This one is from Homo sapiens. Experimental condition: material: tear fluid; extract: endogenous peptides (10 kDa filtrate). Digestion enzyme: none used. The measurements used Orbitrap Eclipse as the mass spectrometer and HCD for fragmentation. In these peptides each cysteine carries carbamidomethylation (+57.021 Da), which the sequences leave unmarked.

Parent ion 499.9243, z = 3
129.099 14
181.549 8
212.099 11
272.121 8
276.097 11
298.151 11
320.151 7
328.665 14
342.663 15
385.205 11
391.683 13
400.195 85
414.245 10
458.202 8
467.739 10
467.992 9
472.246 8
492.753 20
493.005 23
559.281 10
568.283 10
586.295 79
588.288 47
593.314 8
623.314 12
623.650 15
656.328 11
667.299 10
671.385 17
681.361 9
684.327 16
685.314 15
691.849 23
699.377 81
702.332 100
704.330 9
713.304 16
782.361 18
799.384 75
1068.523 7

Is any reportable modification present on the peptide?
No, there is none to report.

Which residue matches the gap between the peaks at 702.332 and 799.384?
Spacing 97.052 -> proline (P), residue mass 97.053.

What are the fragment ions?
| m/z | ion |
|---|---|
| 276.097 | y(2) +CP |
| 588.288 | y(5) +GRV |
| 702.332 | y(6) +N |
| 799.384 | y(7) +P |
| 400.195 | y(7)++ |
| 414.245 | b(3) +KWV |
| 586.295 | b(5) +GD |
| 699.377 | b(6) +L |
| 691.849 | b(12)++ |
| 782.361 | y(7)-NH3 |
| 391.683 | y(7)-NH3++ |
| 298.151 | b(2)-NH3 |
| 568.283 | b(5)-H2O |
| 681.361 | b(6)-H2O |
| 671.385 | a(6) |
| 272.121 | VGD internal |
| 385.205 | VGDL internal |
| 458.202 | WVGD internal |

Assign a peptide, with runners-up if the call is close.
KWVGDLPNGRVCP
Chance of being right: 99%

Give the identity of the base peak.
The peak at m/z 702.332 is y(6): the last 6 residues (NGRVCP), charge 1+.